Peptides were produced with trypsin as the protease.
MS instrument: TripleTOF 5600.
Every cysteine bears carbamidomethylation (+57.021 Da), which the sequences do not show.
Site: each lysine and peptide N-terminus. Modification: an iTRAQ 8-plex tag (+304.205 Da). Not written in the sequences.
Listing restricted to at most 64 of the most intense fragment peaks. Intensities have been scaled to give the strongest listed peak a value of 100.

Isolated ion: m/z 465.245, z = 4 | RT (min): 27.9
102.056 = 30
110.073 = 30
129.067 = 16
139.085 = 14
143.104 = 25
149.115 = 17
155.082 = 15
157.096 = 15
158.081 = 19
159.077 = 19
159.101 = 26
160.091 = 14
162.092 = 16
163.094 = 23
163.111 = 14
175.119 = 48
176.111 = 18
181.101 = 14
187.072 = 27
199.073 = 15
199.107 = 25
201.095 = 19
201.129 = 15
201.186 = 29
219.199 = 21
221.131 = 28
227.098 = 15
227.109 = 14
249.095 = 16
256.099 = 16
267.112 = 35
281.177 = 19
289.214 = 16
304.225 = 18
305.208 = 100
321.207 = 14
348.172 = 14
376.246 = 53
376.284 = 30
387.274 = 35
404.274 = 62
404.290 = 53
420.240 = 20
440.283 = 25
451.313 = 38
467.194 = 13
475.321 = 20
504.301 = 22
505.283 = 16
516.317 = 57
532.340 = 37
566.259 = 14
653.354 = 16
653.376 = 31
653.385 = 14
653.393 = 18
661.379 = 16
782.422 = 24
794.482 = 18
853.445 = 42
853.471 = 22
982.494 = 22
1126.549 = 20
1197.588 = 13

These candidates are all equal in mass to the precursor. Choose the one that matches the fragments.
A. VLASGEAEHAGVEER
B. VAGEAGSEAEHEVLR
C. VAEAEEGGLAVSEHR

Option B.

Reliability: 99%
Annotated peaks: 175.119 is y1, 387.274 is y3, 516.317 is y4, 653.376 is y5, 782.422 is y6, 853.445 is y7, 982.494 is y8, 1126.549 is y10, 1197.588 is y11, 404.274 is b1, 475.321 is b2, 532.340 is b3, 661.379 is b4, 376.284 is a1, 102.056 is E immonium, 110.073 is H immonium